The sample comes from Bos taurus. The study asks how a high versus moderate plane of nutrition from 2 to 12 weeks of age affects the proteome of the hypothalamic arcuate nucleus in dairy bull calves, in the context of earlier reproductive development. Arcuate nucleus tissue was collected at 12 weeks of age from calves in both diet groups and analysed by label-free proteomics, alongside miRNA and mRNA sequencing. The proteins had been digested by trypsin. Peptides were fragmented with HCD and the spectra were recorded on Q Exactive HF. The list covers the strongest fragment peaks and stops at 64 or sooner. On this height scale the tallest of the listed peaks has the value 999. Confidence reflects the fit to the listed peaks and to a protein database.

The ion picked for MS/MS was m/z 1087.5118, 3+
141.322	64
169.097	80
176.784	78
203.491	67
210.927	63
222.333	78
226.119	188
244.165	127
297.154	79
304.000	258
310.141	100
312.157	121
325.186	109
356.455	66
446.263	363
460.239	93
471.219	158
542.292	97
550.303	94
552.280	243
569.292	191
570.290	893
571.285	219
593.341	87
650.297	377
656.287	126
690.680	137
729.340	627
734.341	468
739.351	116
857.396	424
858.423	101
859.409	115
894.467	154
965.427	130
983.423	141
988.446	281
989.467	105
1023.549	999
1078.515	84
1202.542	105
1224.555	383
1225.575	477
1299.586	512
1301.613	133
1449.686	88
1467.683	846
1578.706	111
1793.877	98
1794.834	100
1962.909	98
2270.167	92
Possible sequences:
- TGSPQVPAGVSDEPETLQPAPDVMGAPGDSEPK	90%
PTMs: none
Elemental formula: C138H218N36O53S
Error: -1.7 ppm
Bonds covered: 12 of 32
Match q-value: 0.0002
Protein's organism: Bos taurus
Neutral mass: 3259.514 Da
Residues the ladder does not order: T1-Q5, P7-V10, S11-E13, P14-Q18, P19-A20, D22-V23, G25-A26, P27-D29, S30-E31, P32-K33
Interpreted peaks:
141.322	64 = unassigned
169.097	80 = internal-PA
176.784	78 = unassigned
203.491	67 = unassigned
210.927	63 = unassigned
222.333	78 = unassigned
226.119	188 = internal-PQ
244.165	127 = y2+
297.154	79 = internal-QPA
304.000	258 = unassigned
310.141	100 = unassigned
312.157	121 = internal-PDV
325.186	109 = internal-PQV
356.455	66 = unassigned
446.263	363 = unassigned
460.239	93 = y4+
471.219	158 = b5+
542.292	97 = a6+
550.303	94 = unassigned
552.280	243 = b6-H2O+
569.292	191 = internal-PETLQ
570.290	893 = b6+
571.285	219 = unassigned
593.341	87 = unassigned
650.297	377 = y13++
656.287	126 = unassigned
690.680	137 = unassigned
729.340	627 = y7+
734.341	468 = y15++
739.351	116 = unassigned
857.396	424 = y9+
858.423	101 = unassigned
859.409	115 = unassigned
894.467	154 = b10+
965.427	130 = unassigned
983.423	141 = unassigned
988.446	281 = y10+
989.467	105 = unassigned
1023.549	999 = unassigned
1078.515	84 = b12-H2O+
1202.542	105 = y12+
1224.555	383 = y24-H2O++
1225.575	477 = b13+
1299.586	512 = y13+
1301.613	133 = unassigned
1449.686	88 = y15-H2O+
1467.683	846 = y15+
1578.706	111 = y16-NH3+
1793.877	98 = b18+
1794.834	100 = unassigned
1962.909	98 = unassigned
2270.167	92 = unassigned